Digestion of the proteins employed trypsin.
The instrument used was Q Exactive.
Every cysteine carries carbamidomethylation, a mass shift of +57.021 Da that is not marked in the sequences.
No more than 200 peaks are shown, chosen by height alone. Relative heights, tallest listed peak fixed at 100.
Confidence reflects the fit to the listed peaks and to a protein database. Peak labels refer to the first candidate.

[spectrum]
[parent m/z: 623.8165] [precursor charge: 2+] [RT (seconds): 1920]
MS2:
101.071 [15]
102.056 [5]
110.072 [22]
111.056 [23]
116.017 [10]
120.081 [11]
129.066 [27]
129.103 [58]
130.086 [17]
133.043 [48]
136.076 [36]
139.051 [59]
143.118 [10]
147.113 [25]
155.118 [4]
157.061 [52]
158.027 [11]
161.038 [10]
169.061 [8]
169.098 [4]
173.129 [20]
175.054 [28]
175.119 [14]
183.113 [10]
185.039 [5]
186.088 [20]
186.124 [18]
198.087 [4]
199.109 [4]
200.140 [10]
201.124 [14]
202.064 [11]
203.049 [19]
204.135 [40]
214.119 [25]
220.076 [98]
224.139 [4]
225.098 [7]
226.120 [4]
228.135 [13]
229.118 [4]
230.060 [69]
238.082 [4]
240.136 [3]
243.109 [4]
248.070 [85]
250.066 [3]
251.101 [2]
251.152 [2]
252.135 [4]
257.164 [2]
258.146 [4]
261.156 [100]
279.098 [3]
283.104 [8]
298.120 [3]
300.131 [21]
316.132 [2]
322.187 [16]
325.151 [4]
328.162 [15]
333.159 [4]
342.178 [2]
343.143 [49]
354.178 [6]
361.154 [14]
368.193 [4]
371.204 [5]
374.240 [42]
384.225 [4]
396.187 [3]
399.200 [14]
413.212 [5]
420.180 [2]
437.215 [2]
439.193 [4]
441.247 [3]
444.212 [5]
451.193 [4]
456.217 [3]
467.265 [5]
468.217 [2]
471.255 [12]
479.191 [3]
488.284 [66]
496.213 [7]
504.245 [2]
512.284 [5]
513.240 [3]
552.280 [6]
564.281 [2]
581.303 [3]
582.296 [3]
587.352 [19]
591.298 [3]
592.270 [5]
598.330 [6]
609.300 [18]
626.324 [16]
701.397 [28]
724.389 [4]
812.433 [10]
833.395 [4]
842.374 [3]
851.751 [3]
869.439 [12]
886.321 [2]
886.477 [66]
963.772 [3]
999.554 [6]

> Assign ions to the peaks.
- 101.071: imm Q
- 129.103: y1-H2O
- 130.086: y1-NH3
- 133.043: a1
- 147.113: y1
- 173.129: int. SI-CO
- 183.113: int. SI-H2O
- 186.088: int. GQ
- 186.124: y2-H2O
- 200.140: int. NI-CO
- 201.124: int. SI
- 204.135: y2
- 214.119: int. NV
- 220.076: a2
- 228.135: int. NI
- 230.060: b2-H2O
- 240.136: int. SIG-H2O
- 243.109: int. QN
- 248.070: b2
- 258.146: int. SIG
- 261.156: y3
- 300.131: int. GQN
- 328.162: int. NVN
- 333.159: a3
- 342.178: int. QNV
- 343.143: b3-H2O
- 361.154: b3
- 374.240: y4
- 384.225: int. VNIG
- 399.200: int. GQNV
- 413.212: int. IGQN
- 441.247: int. NVNI
- 471.255: y5-NH3
- 488.284: y5
- 587.352: y6
- 701.397: y7
- 812.433: y8-NH3
- 886.477: y9
- 999.554: y10

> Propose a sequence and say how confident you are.
CSIGQNVNIGGK (prob. 0.99)

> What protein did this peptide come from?
N-acetyltransferase (HMPREF9195_00281, A0AA87NT09, Treponema medium), residues 41 to 52; it is shared, with other genes numbering 1.

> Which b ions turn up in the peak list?
b2 and b3.

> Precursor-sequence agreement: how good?
m/z (calc) = 623.8141; error = +3.9 ppm.